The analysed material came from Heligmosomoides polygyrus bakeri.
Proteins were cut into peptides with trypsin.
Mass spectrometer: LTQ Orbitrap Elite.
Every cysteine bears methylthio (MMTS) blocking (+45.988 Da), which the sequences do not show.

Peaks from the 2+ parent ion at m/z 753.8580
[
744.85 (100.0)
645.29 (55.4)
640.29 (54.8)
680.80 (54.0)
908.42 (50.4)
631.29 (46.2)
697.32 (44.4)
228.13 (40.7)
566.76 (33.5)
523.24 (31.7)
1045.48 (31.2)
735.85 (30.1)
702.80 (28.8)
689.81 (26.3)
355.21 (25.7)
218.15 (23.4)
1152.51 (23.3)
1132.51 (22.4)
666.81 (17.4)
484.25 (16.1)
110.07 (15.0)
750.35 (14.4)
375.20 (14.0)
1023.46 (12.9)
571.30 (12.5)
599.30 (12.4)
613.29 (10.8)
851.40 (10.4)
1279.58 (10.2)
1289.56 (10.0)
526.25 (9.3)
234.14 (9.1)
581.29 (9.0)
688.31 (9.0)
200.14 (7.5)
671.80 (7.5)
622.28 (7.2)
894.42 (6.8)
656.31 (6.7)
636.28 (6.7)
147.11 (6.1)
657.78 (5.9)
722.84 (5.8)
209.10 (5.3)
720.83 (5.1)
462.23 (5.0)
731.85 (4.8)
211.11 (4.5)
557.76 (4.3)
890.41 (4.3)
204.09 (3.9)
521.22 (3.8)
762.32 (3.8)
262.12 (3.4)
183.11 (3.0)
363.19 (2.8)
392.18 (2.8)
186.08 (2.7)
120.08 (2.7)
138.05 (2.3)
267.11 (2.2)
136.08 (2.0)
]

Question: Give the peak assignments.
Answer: 147.11 -> y1; 218.15 -> y2; 355.21 -> y3; 484.25 -> y4; 613.29 -> y5; 750.35 -> y6; 851.40 -> y7; 908.42 -> y8; 1045.48 -> y9; 523.24 -> y9^2+; 1132.51 -> y10; 566.76 -> y10^2+; 1279.58 -> y11; 640.29 -> y11^2+; 697.32 -> y12^2+; 228.13 -> b2; 375.20 -> b3; 462.23 -> b4; 599.30 -> b5; 656.31 -> b6; 894.42 -> b8; 1023.46 -> b9; 1152.51 -> b10; 1289.56 -> b11; 645.29 -> b11^2+; 680.80 -> b12^2+; 890.41 -> y8-18; 557.76 -> y10-18^2+; 631.29 -> y11-18^2+; 688.31 -> y12-18^2+; 211.11 -> b2-17; 581.29 -> b5-18; 636.28 -> b11-18^2+; 671.80 -> b12-18^2+; 200.14 -> a2; 571.30 -> a5; 744.85 -> prec-18^2+; 209.10 -> int. HA; 267.11 -> int. HE; 110.07 -> imm. H; 120.08 -> imm. F

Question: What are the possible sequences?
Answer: LNFSHGTHEEHAK, 99%